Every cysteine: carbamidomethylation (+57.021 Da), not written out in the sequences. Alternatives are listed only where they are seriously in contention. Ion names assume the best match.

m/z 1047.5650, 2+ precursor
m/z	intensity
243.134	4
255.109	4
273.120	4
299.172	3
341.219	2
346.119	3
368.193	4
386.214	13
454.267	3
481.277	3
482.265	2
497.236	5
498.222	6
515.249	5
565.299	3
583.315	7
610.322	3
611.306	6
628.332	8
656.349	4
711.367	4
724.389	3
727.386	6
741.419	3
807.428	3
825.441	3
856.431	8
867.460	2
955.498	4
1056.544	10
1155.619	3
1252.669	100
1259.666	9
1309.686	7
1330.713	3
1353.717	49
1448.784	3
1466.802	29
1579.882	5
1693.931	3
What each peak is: 1252.669 [y12], 1353.717 [y13], 1466.802 [y14], 386.214 [y3], 1056.544 [y10], 856.431 [y8], 628.332 [b6], 727.386 [y7], 498.222 [b5-NH3], 611.306 [b6-NH3], 1579.882 [y15], 515.249 [b5], 497.236 [b5-H2O], 955.498 [y9], 243.134 [b2], 656.349 [y6], 368.193 [internal GNVP], 273.120 [internal SAN], 255.109 [internal SAN-H2O], 825.441 [b8-NH3], 1693.931 [y16], 610.322 [b6-H2O], 299.172 [internal ANL], 724.389 [b7-NH3], 1448.784 [y14-H2O], 741.419 [b7], 1155.619 [y11], 341.219 [internal NLL]
Matches:
- LESANLLTPVTVEAGNVPNR 99%
Calculated monoisotopic mass: 2093.1117 Da; Mass error: +1.8 ppm; Backbone bonds with an ion: 13 of 19; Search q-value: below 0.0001; Organism: Gibberella zeae; Measured neutral mass: 2093.115 Da

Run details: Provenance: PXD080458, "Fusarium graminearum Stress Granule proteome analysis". The sample analysed here came from Fusarium graminearum. Recorded for this sample: extract: stress granule-enriched fraction. enzyme=trypsin. MS used: Q Exactive.